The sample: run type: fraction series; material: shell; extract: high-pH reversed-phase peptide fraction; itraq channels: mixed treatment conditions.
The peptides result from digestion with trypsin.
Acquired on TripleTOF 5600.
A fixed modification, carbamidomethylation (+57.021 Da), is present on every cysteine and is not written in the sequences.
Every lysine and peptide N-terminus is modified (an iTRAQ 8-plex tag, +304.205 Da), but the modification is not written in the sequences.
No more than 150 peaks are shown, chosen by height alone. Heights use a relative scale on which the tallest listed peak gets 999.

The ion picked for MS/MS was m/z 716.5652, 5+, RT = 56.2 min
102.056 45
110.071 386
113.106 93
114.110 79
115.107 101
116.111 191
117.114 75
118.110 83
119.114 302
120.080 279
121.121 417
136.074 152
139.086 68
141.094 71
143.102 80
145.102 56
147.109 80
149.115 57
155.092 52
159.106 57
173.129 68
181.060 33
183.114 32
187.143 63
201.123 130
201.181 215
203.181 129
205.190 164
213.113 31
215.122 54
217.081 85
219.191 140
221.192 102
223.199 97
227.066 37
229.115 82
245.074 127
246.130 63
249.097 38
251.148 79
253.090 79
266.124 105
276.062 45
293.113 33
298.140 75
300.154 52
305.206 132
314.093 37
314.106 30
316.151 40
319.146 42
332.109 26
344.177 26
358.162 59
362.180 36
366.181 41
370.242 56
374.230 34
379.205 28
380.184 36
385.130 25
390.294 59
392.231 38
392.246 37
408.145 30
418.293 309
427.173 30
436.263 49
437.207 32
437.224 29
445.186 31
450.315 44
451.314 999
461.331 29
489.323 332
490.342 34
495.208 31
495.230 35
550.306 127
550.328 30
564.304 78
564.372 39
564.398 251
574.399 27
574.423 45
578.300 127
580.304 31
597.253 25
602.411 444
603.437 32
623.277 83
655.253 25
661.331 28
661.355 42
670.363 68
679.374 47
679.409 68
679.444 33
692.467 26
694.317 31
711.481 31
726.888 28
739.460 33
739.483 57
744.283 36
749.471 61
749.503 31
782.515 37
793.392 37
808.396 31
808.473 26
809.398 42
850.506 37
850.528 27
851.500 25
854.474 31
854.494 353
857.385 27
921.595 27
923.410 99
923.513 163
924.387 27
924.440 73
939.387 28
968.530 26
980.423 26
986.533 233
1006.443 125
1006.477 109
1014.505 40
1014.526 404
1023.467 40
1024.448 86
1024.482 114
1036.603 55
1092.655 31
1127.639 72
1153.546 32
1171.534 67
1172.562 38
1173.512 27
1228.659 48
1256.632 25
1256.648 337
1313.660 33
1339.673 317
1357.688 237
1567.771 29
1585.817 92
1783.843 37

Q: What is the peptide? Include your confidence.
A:
* IALHDCLETIDESLDELHQAYEDIK	confident

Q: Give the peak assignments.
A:
E immonium 102.06
H immonium 110.07
reporter ion 113.11
reporter ion 114.11
reporter ion 115.11
reporter ion 116.11
reporter ion 117.11
reporter ion 118.11
reporter ion 119.11
reporter ion 121.12
Y immonium 136.07
internal-SL-CO 173.13
internal-SL 201.12
internal-ES 217.08
internal-DE-H2O 227.07
internal-ID 229.12
internal-DE 245.07
internal-LH 251.15
internal-HD 253.09
internal-HQ 266.12
internal-DC 276.06
internal-YE 293.11
internal-DES-H2O 314.09
internal-DES 332.11
internal-LET 344.18
b4++ 370.24
internal-LHQ 379.21
a1 390.29
b1 418.29
internal-ALHD 437.21
internal-IDES 445.19
y1 451.31
a2 461.33
b2 489.32
b7++ 564.30
y2 564.40
a3 574.42
b3 602.41
b9-H2O++ 670.36
y3 679.41
b10-H2O++ 726.89
b4 739.48
b11++ 793.39
y4 808.47
b5 854.49
b21+++ 924.44
a6 986.53
b15-H2O++ 1006.48
b6 1014.53
y17-NH3++ 1153.55
a8 1228.66
b8 1256.65
b9-H2O 1339.67
b9 1357.69
b11-H2O 1567.77
b11 1585.82
b13-H2O 1783.84
Likely interfering peptide: SGETEDTFIADLSVGLATGQIK, charge 4, m/z 715.89; its peaks: b3 578.30, y4 749.47, b5 808.40, y5 850.53, b8 1171.53